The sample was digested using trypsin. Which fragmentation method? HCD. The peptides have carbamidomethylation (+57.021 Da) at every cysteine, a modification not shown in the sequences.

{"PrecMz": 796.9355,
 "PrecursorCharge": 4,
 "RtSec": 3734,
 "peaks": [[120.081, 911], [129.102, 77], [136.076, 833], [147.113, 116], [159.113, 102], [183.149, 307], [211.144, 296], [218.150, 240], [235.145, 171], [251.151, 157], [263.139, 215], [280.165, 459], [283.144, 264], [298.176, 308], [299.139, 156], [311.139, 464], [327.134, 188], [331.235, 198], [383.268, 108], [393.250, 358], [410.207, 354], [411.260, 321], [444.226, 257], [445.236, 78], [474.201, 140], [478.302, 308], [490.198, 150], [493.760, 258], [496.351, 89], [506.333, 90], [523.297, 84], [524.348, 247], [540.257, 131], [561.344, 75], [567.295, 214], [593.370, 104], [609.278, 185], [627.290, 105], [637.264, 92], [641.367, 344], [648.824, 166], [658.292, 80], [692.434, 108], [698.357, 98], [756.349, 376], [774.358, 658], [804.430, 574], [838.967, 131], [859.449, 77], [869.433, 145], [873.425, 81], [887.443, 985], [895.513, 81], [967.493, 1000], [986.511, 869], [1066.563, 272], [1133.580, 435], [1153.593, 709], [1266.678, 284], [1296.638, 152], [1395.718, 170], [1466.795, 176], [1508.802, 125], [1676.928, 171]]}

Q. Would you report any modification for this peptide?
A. No, none to report.

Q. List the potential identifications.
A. IHSMASFLVFYVIPLSIISVYYYFIAK - near certain, 99%

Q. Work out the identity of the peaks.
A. immonium F = 120.08, y1-H2O+ = 129.10, immonium Y = 136.08, y1+ = 147.11, int(IP-CO) = 183.15, int(IP) = 211.14, y2+ = 218.15, int(YV-CO) = 235.15, b2+ = 251.15, int(YV) = 263.14, int(PLS-H2O) = 280.17, int(FY-CO) = 283.14, int(PLS) = 298.18, int(YY-CO) = 299.14, int(FY) = 311.14, int(YY) = 327.13, y3+ = 331.24, int(VFY) = 410.21, int(IPLS) = 411.26, b8++ = 444.23, int(YYF) = 474.20, y4+ = 478.30, int(YYY) = 490.20, b9++ = 493.76, int(PLSII) = 524.35, b5+ = 540.26, b10++ = 567.30, b6-H2O+ = 609.28, b6+ = 627.29, int(YYYF) = 637.26, y5+ = 641.37, b11++ = 648.82, b12++ = 698.36, b7-H2O+ = 756.35, b7+ = 774.36, y6+ = 804.43, y14++ = 838.97, a8+ = 859.45, b8-H2O+ = 869.43, b8+ = 887.44, y15++ = 895.51, y7+ = 967.49, b9+ = 986.51, y8+ = 1066.56, b10+ = 1133.58, y9+ = 1153.59, y10+ = 1266.68, b11+ = 1296.64, b12+ = 1395.72, y12+ = 1466.80, b13+ = 1508.80, y14+ = 1676.93

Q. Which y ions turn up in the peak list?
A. y1, y2, y3, y4, y5, y6, y7, y8, y9, y10, y12, y14 and y15.

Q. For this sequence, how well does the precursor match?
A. theoretical_mz=796.9353; error=+0.2 ppm.